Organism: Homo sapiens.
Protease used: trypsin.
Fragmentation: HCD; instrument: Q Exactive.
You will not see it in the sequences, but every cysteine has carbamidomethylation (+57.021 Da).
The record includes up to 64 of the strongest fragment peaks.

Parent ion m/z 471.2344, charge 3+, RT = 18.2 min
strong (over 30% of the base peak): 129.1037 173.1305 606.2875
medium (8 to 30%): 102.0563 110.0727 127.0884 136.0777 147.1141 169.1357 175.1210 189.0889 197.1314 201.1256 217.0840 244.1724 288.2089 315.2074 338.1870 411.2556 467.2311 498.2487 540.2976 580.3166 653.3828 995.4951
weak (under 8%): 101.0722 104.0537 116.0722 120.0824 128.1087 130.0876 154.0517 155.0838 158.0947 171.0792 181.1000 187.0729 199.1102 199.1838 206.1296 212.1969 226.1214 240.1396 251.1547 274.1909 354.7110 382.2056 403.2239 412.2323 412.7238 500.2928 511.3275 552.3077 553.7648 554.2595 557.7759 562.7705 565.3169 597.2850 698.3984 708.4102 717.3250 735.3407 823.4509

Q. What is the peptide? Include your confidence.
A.
1. SISEGDDKIEYR: 99%

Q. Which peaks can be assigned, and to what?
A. y1 at 175.12; y2 at 338.19; y3 at 467.23; y4 at 580.32; y5 at 708.41; y5(2+) at 354.71; y8 at 995.50; y8(2+) at 498.25; y9(2+) at 562.77; y10(2+) at 606.29; b2 at 201.13; y1-17 at 158.09; y9-18(2+) at 553.76; y9-17(2+) at 554.26; y10-18(2+) at 597.29; a2 at 173.13; internal-EG at 187.07; internal-SE-28 at 189.09; internal-SE at 217.08; imm. E at 102.06; imm. Y at 136.08